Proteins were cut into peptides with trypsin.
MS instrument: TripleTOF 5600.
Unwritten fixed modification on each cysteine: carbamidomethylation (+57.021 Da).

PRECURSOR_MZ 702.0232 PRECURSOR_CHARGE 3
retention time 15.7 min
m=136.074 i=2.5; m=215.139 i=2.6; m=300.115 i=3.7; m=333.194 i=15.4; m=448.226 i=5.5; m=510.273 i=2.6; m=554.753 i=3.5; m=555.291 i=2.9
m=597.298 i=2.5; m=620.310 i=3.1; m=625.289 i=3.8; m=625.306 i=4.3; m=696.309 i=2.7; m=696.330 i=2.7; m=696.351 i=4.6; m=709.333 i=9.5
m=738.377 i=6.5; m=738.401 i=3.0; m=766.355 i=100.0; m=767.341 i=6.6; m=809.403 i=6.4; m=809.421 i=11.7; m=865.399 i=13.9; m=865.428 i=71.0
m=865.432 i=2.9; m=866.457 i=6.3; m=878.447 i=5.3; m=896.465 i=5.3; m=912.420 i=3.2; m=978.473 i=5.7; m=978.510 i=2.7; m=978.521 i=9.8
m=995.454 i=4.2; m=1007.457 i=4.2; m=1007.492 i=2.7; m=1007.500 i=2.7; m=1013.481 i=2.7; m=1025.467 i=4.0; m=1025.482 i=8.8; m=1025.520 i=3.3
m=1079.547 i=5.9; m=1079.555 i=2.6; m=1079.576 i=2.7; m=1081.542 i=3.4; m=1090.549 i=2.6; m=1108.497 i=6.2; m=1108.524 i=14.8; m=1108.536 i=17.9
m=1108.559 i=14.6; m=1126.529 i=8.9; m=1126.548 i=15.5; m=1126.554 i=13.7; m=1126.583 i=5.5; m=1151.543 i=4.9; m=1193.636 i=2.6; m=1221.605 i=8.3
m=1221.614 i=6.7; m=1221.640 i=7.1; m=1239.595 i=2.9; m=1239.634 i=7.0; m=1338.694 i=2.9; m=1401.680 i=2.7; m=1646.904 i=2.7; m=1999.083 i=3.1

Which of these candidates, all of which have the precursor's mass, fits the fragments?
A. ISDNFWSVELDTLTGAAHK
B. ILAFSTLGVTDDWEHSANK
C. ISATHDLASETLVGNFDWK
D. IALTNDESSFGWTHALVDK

C (ISATHDLASETLVGNFDWK). Ion matches (b and y): 0 for A, 0 for B, 17 for C and 0 for D.

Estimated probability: 0.99
Fragment assignments: 215.139: internal TL, 333.194: y2+, 448.226: y3+, 510.273: b5+, 597.298: a6+, 620.310: b12++, 625.289: b6+, 696.351: parent-NH3+++, 709.333: y5+, 738.377: b7+, 766.355: y6+, 809.421: b8+, 865.428: y7+, 878.447: b9-H2O+, 896.465: b9+, 978.510: y8+, 1007.492: b10-H2O+, 1025.482: b10+, 1079.555: y9+, 1108.524: b11-H2O+, 1126.529: b11+, 1221.614: b12-H2O+, 1239.634: b12+, 1338.694: b13+